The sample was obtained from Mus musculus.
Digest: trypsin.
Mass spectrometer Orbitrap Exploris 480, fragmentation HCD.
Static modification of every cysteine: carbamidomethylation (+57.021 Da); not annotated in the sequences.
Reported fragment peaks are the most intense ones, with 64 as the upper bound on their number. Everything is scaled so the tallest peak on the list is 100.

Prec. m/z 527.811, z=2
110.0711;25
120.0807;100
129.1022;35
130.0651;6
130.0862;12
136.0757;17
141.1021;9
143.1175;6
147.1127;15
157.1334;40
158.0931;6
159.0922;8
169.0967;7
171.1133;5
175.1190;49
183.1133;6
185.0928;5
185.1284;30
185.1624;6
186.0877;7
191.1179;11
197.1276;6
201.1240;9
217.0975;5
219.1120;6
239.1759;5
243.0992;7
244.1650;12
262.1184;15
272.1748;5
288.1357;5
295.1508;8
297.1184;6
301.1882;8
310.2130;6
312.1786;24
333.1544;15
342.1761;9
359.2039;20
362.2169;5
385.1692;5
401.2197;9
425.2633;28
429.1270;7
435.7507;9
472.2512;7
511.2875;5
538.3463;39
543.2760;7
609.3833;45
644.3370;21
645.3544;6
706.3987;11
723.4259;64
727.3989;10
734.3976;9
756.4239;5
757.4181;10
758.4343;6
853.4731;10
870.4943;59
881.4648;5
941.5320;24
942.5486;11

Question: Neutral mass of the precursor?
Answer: Evaluating 2 × (m/z − 1.00728) gives 1053.607 Da.

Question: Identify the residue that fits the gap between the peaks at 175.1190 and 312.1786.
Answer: That is a gap of 137.0596, so it matches histidine (H) (residue mass 137.0589).

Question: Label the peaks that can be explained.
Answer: 110.0711 (imm. H) | 120.0807 (imm. F) | 157.1334 (a2) | 158.0931 (y1-NH3) | 175.1190 (y1) | 185.1284 (b2) | 186.0877 (internal NA) | 191.1179 (internal AF-CO) | 219.1120 (internal AF) | 262.1184 (internal FN) | 295.1508 (y2-NH3) | 312.1786 (y2) | 333.1544 (internal AFN) | 362.2169 (y6++) | 425.2633 (y3) | 435.7507 (y7++) | 538.3463 (y4) | 609.3833 (y5) | 706.3987 (y6-NH3) | 723.4259 (y6) | 853.4731 (y7-NH3) | 870.4943 (y7) | 941.5320 (y8)

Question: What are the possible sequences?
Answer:
#1 LAFNALIHR (0.99)

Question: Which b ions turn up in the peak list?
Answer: b2.

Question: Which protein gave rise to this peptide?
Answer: Alpha-actinin-4 (Actn4, P57780), residues 197 to 205 (shared; other genes: 1).

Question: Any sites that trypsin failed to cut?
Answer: Zero.